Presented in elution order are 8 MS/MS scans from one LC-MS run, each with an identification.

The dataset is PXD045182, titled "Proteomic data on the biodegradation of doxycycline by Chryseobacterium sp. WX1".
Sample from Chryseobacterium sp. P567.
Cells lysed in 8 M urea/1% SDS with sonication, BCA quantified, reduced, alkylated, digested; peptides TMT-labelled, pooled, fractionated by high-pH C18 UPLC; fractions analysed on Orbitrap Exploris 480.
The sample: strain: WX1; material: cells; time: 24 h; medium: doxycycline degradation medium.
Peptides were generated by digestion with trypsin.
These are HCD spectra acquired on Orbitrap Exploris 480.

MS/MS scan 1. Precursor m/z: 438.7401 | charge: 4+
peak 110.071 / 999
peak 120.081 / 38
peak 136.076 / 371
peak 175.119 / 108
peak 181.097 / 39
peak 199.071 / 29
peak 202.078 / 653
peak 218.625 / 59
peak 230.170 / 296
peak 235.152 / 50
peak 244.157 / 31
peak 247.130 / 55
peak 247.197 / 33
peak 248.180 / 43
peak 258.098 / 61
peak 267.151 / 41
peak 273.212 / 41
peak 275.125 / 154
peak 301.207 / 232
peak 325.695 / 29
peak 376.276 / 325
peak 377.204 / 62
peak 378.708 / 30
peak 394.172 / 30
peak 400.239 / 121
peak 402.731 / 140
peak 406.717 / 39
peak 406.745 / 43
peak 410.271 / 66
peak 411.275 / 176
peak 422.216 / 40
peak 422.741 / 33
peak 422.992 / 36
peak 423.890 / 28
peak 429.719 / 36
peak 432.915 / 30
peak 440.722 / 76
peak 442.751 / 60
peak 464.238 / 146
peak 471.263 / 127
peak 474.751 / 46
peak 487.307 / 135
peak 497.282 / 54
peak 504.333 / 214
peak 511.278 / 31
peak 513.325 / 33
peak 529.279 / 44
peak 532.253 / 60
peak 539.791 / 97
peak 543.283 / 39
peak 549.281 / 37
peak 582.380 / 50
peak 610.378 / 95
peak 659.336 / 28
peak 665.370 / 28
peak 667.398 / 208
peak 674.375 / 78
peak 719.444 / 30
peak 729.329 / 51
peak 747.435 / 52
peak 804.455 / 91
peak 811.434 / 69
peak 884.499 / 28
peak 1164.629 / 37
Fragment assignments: y1 +K(+229.16) 376.276; y2 +Q 504.333; y3 +Y 667.398; y4 +H 804.455; y4²⁺ 402.731; y5²⁺ +H 471.263; y6²⁺ +H 539.791; b1 +(+229.16)-M(+15.99) 377.204; b2 +S 464.238; b4 +PL 674.375; b5 +H 811.434; b6²⁺ +H 474.751; b7²⁺ +H 543.283; y2-NH3 487.307; y2-NH3²⁺ 244.157; b2-CH4SO 400.239; b4-CH4SO 610.378; b5-CH4SO 747.435; b6-CH4SO 884.499; precursor-CH4SO⁴⁺ 422.741; internal-HH-CO 247.130; internal-HH 275.125; H immonium 110.071; Y immonium 136.076; tag ion 230.170; precursor-CH4SO⁴⁺ 13C 422.992
ID: (+229.16)-M(+15.99)SPLHHHYQK(+229.16) - 99%
Formula: C73[13C]8H124N20[15N]2O19S
Calculated mass: 1750.9343 Da
Intensity explained: 61%

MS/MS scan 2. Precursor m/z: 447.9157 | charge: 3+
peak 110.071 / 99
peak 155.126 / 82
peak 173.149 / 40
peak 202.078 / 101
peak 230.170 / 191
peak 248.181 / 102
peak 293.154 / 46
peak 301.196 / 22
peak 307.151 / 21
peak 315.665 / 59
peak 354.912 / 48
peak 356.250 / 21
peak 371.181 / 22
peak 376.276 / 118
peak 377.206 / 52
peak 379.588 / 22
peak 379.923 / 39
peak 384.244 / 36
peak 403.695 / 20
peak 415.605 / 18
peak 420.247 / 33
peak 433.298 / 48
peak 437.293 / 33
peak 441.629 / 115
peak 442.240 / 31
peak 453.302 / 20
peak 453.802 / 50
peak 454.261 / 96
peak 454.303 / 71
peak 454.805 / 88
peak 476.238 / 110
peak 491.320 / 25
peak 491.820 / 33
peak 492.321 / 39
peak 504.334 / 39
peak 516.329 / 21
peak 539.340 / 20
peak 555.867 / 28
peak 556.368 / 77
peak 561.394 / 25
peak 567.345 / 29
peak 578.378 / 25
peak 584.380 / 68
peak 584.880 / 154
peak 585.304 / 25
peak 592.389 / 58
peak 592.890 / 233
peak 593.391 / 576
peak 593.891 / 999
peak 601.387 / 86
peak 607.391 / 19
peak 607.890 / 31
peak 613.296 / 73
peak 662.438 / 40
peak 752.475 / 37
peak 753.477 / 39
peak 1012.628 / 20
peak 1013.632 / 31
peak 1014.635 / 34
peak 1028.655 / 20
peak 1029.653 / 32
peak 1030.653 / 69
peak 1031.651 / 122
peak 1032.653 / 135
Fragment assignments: y1 +K(+229.16) 376.276; y2 +Q 504.334; y3 +P 601.387; y3²⁺ 301.196; b2 +(+229.16)-MD 476.238; b3 +H 613.296; b3²⁺ 307.151; b4²⁺ +Q 371.181; a3 585.304; precursor-NH3³⁺ 442.240; H immonium 110.071; tag ion 230.170
ID: (+229.16)-MDHQPQK(+229.16) - 90%
Formula: C52[13C]8H98N14[15N]2O16S
Calculated mass: 1340.7277 Da
Intensity explained: 16%
Protein: MFS transporter (EU348_20845, A0A411DT01)
Residues: 1-7

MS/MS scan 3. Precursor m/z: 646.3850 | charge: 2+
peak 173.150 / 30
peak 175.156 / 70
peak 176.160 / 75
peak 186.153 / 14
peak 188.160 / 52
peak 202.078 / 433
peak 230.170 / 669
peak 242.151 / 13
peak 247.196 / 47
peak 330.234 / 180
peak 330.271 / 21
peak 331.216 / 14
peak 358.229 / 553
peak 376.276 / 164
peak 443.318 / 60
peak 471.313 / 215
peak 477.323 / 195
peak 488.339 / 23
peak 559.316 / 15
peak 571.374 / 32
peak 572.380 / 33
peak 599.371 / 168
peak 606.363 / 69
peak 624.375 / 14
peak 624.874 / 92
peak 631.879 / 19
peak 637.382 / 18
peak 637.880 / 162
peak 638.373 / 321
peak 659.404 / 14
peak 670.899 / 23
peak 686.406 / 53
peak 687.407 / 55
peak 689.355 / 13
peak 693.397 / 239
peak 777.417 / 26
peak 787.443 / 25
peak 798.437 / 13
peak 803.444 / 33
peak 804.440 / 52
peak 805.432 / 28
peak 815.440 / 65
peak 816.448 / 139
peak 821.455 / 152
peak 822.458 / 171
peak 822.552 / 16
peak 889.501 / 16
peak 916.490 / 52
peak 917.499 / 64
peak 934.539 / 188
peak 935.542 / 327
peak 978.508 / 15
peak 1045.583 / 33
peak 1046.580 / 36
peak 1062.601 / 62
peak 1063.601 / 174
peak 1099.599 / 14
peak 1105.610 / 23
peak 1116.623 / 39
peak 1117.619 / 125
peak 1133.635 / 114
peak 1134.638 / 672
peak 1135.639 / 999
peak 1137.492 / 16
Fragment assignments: y1 +K(+229.16) 376.276; y2 +T 477.323; y3 +E 606.363; y4 +S 693.397; y5 +Q 821.455; y6 +L 934.539; b1 +(+229.16)-Q 358.229; b2 +L 471.313; b3 +Q 599.371; b4 +S 686.406; b5 +E 815.440; b6 +T 916.490; y5-H2O 803.444; a1 330.234; a2 443.318; a3 571.374; precursor-H2O²⁺ 637.382; tag ion 230.170
ID: (+229.16)-QLQSETK(+229.16) - 99%
Formula: C50[13C]8H100N12[15N]2O18
Calculated mass: 1290.7549 Da
Intensity explained: 40%

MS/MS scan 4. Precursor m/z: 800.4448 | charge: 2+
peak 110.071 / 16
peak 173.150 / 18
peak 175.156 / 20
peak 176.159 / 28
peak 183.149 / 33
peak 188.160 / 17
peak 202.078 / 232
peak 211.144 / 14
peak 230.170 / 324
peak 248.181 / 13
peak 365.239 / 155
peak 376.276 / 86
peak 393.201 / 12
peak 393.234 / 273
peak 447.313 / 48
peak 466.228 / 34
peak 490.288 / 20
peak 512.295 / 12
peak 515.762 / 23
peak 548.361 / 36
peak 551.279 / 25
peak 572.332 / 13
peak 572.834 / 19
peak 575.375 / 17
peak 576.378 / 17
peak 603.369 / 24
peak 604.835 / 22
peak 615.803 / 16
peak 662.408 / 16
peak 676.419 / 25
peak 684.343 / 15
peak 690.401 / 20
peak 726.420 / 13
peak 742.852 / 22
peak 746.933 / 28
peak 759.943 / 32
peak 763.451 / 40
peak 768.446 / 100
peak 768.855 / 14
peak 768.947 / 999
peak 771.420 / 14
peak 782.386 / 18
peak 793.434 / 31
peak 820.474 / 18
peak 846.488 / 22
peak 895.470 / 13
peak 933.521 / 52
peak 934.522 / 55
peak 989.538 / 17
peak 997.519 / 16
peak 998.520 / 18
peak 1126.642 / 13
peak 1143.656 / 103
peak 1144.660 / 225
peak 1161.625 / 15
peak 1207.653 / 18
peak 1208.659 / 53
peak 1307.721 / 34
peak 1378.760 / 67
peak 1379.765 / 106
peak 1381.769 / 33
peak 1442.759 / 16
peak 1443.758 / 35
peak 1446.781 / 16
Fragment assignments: y1 +K(+229.16) 376.276; y2 +A 447.313; y3 +T 548.361; y4 +Q 676.419; y5 +S 763.451; y7 +SM(+15.99) 997.519; y9 +PI 1207.653; b1 +(+229.16)-Y 393.234; b2 +P 490.288; b3 +I 603.369; b4 +S 690.401; y6-CH4SO 846.488; y7-CH4SO 933.521; y9-CH4SO 1143.656; a1 365.239; a3 575.375; a4 662.408; precursor-CH4SO²⁺ 768.446; tag ion 230.170; y7-CH4SO 13C 934.522; y7 13C 998.520
ID: (+229.16)-YPISM(+15.99)SQTAK(+229.16) - 99%
Formula: C65[13C]8H120N14[15N]2O21S
Calculated mass: 1598.8744 Da
Intensity explained: 38%

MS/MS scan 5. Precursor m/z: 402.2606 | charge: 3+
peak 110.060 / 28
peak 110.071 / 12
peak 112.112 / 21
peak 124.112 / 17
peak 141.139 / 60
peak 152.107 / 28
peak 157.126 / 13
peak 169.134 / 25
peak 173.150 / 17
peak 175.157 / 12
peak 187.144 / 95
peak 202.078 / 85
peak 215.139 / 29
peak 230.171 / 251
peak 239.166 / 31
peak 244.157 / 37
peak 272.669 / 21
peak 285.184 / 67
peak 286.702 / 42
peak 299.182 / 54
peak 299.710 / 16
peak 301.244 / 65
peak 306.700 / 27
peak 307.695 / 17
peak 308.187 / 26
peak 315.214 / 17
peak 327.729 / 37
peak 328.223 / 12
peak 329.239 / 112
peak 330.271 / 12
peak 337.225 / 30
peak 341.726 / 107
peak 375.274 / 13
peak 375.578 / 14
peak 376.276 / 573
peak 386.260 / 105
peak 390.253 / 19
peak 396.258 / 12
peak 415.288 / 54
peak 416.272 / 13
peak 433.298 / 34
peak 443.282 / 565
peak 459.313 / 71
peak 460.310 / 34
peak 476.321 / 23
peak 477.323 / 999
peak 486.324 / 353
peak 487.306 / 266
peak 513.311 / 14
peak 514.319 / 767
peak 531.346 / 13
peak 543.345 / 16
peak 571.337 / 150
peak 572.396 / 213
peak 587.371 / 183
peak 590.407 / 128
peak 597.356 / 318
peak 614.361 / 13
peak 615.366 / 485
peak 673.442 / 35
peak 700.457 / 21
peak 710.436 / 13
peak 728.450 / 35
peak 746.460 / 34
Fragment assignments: y1 +K(+229.16) 376.276; y2 +T 477.323; y2²⁺ 239.166; y3 +L 590.407; b1 +(+229.16)-V 329.239; b2 +G 386.260; b3 +G 443.282; b4 +A 514.319; b5 +T 615.366; b6 +L 728.450; y2-H2O 459.313; y3-H2O 572.396; y3-H2O²⁺ 286.702; y4-H2O 673.442; y4-H2O²⁺ 337.225; b5-H2O 597.356; b6-H2O 710.436; a1 301.244; a3 415.288; a4 486.324; a5 587.371; a6 700.457; precursor-H2O³⁺ 396.258; internal-TL-CO 187.144; internal-TL 215.139; tag ion 230.171
ID: (+229.16)-VGGATLTK(+229.16) - 99%
Formula: C48[13C]8H99N11[15N]2O15
Calculated mass: 1203.7593 Da
Intensity explained: 80%

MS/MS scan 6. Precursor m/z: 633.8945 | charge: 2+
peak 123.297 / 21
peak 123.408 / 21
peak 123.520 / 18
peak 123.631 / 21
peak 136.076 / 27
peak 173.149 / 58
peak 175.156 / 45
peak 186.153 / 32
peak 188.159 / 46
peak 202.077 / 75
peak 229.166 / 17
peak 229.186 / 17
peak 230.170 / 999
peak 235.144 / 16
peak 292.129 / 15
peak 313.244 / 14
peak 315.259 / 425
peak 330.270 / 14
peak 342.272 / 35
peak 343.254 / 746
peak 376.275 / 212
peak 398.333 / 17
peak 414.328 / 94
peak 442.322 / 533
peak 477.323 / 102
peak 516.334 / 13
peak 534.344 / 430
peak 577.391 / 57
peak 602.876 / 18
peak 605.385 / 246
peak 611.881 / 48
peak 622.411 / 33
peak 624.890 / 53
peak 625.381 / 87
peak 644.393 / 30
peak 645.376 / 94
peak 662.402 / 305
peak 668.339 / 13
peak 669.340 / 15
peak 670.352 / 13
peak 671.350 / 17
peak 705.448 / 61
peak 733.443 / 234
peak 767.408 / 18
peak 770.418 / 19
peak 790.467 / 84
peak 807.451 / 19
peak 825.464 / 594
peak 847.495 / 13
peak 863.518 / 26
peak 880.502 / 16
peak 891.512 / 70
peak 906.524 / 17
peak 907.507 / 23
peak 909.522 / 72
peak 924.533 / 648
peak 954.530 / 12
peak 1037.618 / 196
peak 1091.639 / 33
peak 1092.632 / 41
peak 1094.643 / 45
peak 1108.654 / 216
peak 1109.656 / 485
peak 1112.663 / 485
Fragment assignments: y1 +K(+229.16) 376.275; y2 +T 477.323; y3 +G 534.344; y4 +Q 662.402; y5 +Y 825.464; y6 +V 924.533; b1 +(+229.16)-I 343.254; b2 +V 442.322; b3 +Y 605.385; b4 +Q 733.443; b5 +G 790.467; b6 +T 891.512; y3-H2O 516.334; y4-H2O 644.393; y4-NH3 645.376; y5-H2O 807.451; y6-H2O 906.524; y6-NH3 907.507; a1 315.259; a2 414.328; a3 577.391; a4 705.448; a6 863.518; precursor-H2O²⁺ 624.890; precursor-NH3²⁺ 625.381; internal-YQ 292.129; Y immonium 136.076; tag ion 230.170
ID: (+229.16)-IVYQGTK(+229.16) - 99%
Formula: C53[13C]8H101N11[15N]2O15
Calculated mass: 1265.7749 Da
Intensity explained: 73%

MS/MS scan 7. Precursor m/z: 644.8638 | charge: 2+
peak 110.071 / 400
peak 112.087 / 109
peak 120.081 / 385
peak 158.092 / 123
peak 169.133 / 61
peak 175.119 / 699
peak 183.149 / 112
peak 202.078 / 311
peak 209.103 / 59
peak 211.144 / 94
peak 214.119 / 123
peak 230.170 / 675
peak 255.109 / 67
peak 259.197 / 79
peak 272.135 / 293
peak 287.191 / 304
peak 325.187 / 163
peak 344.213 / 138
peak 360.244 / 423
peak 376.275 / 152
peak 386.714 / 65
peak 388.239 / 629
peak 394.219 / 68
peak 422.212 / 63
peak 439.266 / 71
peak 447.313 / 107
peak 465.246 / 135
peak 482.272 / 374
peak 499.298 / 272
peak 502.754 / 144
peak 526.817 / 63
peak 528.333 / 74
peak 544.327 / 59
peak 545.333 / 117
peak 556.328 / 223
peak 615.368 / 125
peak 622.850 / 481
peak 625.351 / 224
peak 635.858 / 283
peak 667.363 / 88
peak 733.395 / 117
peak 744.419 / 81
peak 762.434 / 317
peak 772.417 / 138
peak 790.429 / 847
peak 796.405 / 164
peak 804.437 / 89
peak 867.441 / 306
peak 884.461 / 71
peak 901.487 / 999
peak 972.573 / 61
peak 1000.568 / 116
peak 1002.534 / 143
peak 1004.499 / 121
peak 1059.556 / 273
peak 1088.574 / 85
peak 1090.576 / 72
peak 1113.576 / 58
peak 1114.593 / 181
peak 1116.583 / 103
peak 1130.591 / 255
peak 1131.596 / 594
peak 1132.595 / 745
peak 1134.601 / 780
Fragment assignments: y1 +R 175.119; y4 +PLN 499.298; y6 +SF 733.395; y7 +A 804.437; y8 +P 901.487; y9 +T 1002.534; b1 +(+229.16)-G 287.191; b2 +T 388.239; b4 +PA 556.328; b6 +SF 790.429; b8 +PL 1000.568; y1-NH3 158.092; y2-NH3 272.135; y4-NH3 482.272; y8-NH3 884.461; b5-H2O 625.351; b6-H2O 772.417; a1 259.197; a2 360.244; a4 528.333; a6 762.434; a8 972.573; precursor-H2O²⁺ 635.858; internal-PL-CO 183.149; internal-PL 211.144; internal-PLN 325.187; R-NH3 immonium 112.087; F immonium 120.081; tag ion 230.170
ID: (+229.16)-GTPASFPLNR - 99%
Formula: C55[13C]4H94N15[15N]O16
Calculated mass: 1287.7138 Da
Intensity explained: 56%

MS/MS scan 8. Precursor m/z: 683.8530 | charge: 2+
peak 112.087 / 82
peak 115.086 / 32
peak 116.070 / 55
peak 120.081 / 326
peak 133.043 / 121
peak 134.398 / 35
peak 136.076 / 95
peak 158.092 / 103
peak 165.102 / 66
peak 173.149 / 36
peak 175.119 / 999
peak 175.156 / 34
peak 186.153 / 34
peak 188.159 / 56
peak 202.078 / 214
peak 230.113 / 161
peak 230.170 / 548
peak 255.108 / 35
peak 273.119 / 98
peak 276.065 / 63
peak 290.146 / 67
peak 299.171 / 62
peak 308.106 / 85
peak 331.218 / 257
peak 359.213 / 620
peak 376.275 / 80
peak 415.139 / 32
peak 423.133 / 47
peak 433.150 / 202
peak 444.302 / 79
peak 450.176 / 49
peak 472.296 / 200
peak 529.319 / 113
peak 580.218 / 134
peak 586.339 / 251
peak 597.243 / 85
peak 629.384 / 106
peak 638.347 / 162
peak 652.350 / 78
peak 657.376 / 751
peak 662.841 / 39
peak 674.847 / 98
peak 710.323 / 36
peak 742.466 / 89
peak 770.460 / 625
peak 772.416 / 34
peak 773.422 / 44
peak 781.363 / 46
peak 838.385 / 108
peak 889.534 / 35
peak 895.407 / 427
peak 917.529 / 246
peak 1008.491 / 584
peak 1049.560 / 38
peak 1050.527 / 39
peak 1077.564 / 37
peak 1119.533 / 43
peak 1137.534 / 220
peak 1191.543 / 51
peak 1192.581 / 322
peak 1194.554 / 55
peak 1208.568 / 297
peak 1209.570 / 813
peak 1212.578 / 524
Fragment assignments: y1 +R 175.119; y2 +D 290.146; y3 +C(+57.02) 450.176; y4 +F 597.243; y5 +I 710.323; y6 +A 781.363; y7 +G 838.385; y8 +G 895.407; y9 +L 1008.491; b1 +(+229.16)-E 359.213; b2 +L 472.296; b3 +G 529.319; b4 +G 586.339; b5 +A 657.376; b6 +I 770.460; b7 +F 917.529; b8 +C(+57.02) 1077.564; b9 +D 1192.581; y1-NH3 158.092; y2-NH3 273.119; y3-NH3 433.150; y4-NH3 580.218; a1 331.218; a2 444.302; a5 629.384; a6 742.466; a7 889.534; a8 1049.560; precursor-H2O²⁺ 674.847; internal-C(+57.02)D 276.065; internal-LGGA 299.171; internal-FC(+57.02) 308.106; internal-FC(+57.02)D 423.133; R-NH3 immonium 112.087; F immonium 120.081; C(cam) immonium 133.043; tag ion 230.170
ID: (+229.16)-ELGGAIFC(+57.02)DR - 99%
Formula: C56[13C]4H96N15[15N]O18S
Calculated mass: 1365.6914 Da
Intensity explained: 71%